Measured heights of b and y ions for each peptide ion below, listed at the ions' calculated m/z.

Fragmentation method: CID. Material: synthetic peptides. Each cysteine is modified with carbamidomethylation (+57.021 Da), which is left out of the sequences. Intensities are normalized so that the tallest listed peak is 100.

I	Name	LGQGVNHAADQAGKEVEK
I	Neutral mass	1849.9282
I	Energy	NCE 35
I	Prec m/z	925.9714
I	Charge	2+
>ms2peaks
963.464/100 (b10)
888.479/64 (y8)
777.400/63 (b8)
1074.543/52 (y10)
1145.580/48 (y11)
852.919/47 (b17²⁺)
788.397/43 (b16²⁺)
760.420/37 (y7)
1162.560/37 (b12)
689.383/32 (y6)
848.437/32 (b9)
1282.639/32 (y12)
1091.523/28 (b11)
706.363/27 (b7)
738.863/24 (b15²⁺)
1396.682/23 (y13)
1347.676/21 (b14)
504.266/16 (y4)
698.844/16 (y13²⁺)
840.919/16 (y16²⁺)
869.429/16 (y17²⁺)
1003.505/16 (y9)
1219.581/16 (b13)
375.224/9 (y3)
1575.787/8 (b16)
632.361/7 (y5)
569.304/5 (b6)
748.379/4 (y14²⁺)
276.155/3 (y2)
455.261/3 (b5)
674.342/3 (b14²⁺)
1476.719/3 (b15)
356.193/2 (b4)
573.293/2 (y11²⁺)
581.784/2 (b12²⁺)
610.294/2 (b13²⁺)
641.823/2 (y12²⁺)
299.171/1 (b3)
502.256/1 (y9²⁺)
546.265/1 (b11²⁺)
1552.771/1 (y15)

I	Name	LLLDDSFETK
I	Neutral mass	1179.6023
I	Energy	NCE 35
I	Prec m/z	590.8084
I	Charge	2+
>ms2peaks
954.441/100 (y8)
841.357/33 (y7)
227.175/26 (b2)
477.724/12 (y8²⁺)
726.330/9 (y6)
534.266/6 (y9²⁺)
611.304/6 (y5)
340.259/5 (b3)
455.286/5 (b4)
570.313/4 (b5)
248.160/3 (y2)
524.271/3 (y4)
933.456/3 (b8)
1067.526/3 (y9)
377.203/2 (y3)
657.345/1 (b6)
804.414/1 (b7)
1034.504/1 (b9)

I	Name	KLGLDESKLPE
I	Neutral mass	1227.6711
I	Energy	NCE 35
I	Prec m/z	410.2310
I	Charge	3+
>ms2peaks
541.316/100 (b10²⁺)
492.790/62 (b9²⁺)
245.113/47 (y2)
573.324/47 (y5)
328.684/33 (b6²⁺)
527.319/33 (b5)
148.060/23 (y1)
486.292/19 (y4)
287.166/14 (y5²⁺)
264.163/12 (b5²⁺)
351.687/12 (y6²⁺)
358.197/12 (y3)
372.200/11 (b7²⁺)
494.253/11 (y9²⁺)
656.361/11 (b6)
242.186/9 (b2)
436.248/6 (b8²⁺)
550.795/5 (y10²⁺)
702.367/5 (y6)
299.208/3 (b3)
412.292/3 (b4)
871.488/3 (b8)
243.650/2 (y4²⁺)
743.393/2 (b7)

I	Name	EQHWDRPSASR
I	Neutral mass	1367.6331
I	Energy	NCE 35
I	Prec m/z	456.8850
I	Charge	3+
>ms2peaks
487.744/100 (y8²⁺)
395.167/50 (b3)
556.273/43 (y9²⁺)
337.191/21 (y6²⁺)
517.273/14 (y5)

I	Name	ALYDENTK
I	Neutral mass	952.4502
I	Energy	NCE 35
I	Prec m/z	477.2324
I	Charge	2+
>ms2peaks
769.336/100 (y6)
185.128/25 (b2)
385.172/18 (y6²⁺)
606.273/18 (y5)
348.192/6 (b3)
441.714/6 (y7²⁺)
303.640/4 (y5²⁺)
491.246/4 (y4)
362.203/2 (y3)
463.219/2 (b4)
807.352/2 (b7)

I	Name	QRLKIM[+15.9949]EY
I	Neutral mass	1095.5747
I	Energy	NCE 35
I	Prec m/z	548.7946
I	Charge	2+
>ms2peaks
458.159/100 (y3)
526.346/45 (b4)
639.430/42 (b5)
786.465/29 (b6)
285.167/16 (b2)
182.081/11 (y1)
311.124/11 (y2)
393.736/11 (b6²⁺)
571.243/11 (y4)
812.422/11 (y6)
398.251/8 (b3)
484.765/8 (y7²⁺)
699.338/8 (y5)
915.508/5 (b7)

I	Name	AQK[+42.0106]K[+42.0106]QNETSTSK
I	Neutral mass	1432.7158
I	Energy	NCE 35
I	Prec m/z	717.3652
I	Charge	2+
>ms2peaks
617.817/100 (y10²⁺)
1064.522/50 (y9)
894.416/42 (y8)
766.358/27 (y7)
523.272/24 (y5)
370.208/22 (b3)
668.373/20 (b5)
1234.627/20 (y10)
422.225/18 (y4)
540.314/16 (b4)
652.315/14 (y6)
911.458/14 (b7)
335.193/13 (y3)
1012.506/9 (b8)
681.847/7 (y11²⁺)
782.416/6 (b6)
1200.585/5 (b10)
234.145/4 (y2)
1099.538/4 (b9)
1287.618/4 (b11)
532.765/2 (y9²⁺)
644.312/2 (b11²⁺)
600.796/1 (b10²⁺)